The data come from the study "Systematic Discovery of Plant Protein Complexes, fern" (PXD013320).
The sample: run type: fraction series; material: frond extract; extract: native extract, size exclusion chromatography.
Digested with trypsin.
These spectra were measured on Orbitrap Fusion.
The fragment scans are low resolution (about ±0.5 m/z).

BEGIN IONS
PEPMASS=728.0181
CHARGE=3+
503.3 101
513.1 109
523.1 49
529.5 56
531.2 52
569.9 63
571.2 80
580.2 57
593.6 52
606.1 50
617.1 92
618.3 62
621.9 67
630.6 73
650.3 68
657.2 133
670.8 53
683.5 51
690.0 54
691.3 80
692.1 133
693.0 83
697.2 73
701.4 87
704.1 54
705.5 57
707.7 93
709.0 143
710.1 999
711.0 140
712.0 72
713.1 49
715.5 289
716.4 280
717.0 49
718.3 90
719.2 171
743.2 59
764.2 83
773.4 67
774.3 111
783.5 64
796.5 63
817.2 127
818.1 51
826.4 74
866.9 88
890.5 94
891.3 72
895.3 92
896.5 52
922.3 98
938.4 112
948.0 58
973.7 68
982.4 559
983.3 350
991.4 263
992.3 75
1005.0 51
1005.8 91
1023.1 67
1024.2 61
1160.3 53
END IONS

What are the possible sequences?
- TVSSGVSGASYYTGTFNTINR	99%

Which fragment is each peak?
710.1 b15++
982.4 y19-H2O++
991.4 y19++
719.2 y12++
657.2 b8-H2O
938.4 b19-H2O++
513.1 b6-H2O
503.3 y4
922.3 y8
895.3 y17-H2O++
617.1 y5
866.9 y16-H2O++
764.2 y6
826.4 y15++
593.6 y10++
531.2 b6

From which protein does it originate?
Photosystem II stability/assembly factor (KP509_10G037400, A0A8T2U0Z2), residues 240 to 260.

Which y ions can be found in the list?
y4, y5, y6, y8, y10, y12, y15 and y19.

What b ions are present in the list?
b6 and b15.

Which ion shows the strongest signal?
m/z 710.1 represents b15++, namely the first 15 residues (TVSSGVSGASYYTGT), charge 2+.